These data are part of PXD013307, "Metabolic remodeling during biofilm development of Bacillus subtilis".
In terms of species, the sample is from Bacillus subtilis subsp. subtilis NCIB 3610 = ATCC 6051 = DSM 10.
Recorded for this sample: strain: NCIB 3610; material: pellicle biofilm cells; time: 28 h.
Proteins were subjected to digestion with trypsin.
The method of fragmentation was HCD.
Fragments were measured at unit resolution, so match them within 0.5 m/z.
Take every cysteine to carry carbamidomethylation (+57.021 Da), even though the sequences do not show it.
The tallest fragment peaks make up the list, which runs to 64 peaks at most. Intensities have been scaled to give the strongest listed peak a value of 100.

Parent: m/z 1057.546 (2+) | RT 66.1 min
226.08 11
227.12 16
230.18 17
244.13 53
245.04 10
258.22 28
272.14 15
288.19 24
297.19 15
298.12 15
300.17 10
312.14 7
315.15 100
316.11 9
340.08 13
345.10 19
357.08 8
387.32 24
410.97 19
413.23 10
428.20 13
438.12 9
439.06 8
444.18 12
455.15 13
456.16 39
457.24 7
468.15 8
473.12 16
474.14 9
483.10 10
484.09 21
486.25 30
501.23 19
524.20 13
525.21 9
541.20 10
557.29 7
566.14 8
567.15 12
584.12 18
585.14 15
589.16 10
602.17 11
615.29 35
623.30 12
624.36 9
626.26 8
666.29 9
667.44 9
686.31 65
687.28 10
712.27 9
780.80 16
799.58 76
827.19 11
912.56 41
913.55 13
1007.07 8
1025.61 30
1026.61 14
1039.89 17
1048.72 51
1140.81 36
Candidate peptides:
1. QDAWTQDEDLLLAEVVLR (confidence 99%)
Elemental formula: C93H148N24O32 | Protein: Sporulation-specific transcriptional regulator GerR (gerR, O34549) | Protein positions: 6-23 | Organism: Bacillus subtilis | Neutral mass: 2113.077 Da | Residues whose order the peaks leave open: Q1-D2, Q6-E8, L17-R18
What each peak is:
b2-18 226.08
b2-17 227.12
b2 244.13
y2 288.19
b3-18 297.19
b3-17 298.12
b3 315.15
y3 387.32
a4 473.12
b4-18 483.10
b4-17 484.09
y4 486.25
b4 501.23
b5-18 584.12
b5 602.17
y5 615.29
y6 686.31
y6 isotope 687.28
b6-18 712.27
y7 799.58
b7-18 827.19
y8 912.56
y8 isotope 913.55
y9 1025.61
y9 isotope 1026.61
prec-18^2+ 1048.72
y10 1140.81